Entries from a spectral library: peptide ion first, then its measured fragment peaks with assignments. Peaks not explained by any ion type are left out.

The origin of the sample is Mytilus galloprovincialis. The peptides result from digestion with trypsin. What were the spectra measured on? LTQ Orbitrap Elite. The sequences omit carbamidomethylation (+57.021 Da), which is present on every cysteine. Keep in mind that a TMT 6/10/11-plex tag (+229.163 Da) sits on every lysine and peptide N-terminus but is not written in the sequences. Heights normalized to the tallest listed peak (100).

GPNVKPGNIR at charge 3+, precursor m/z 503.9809
158.092 9 y1-17
175.119 34 y1
230.170 100 intact tag
259.196 6 a1
287.191 29 b1
457.293 5 y6^2+
470.292 6 a3
498.287 19 b3
539.294 13 y5-17
556.319 40 y5
569.361 10 a4
597.356 17 b4
611.866 6 b8^2+
913.571 6 y6
926.617 13 a5
954.613 24 b5
1223.739 24 y9
Confidence: high

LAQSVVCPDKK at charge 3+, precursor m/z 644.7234
101.071 4 Q immonium
133.043 4 C(cam) immonium
230.170 100 intact tag
269.125 5 internal AQS-18
287.135 5 internal AQS
315.259 31 a1
343.254 32 b1
376.276 16 y1
386.297 5 a2
414.291 19 b2
514.355 5 a3
542.349 18 b3
601.389 8 a4
611.369 4 b4-18
629.382 34 b4
700.455 12 a5
710.438 3 b5-18
728.450 23 b5
733.536 16 y2
827.517 14 b6
945.613 21 y4
987.543 6 b7
1105.637 15 y5
1199.624 6 b9
1204.707 9 y6
Confidence: high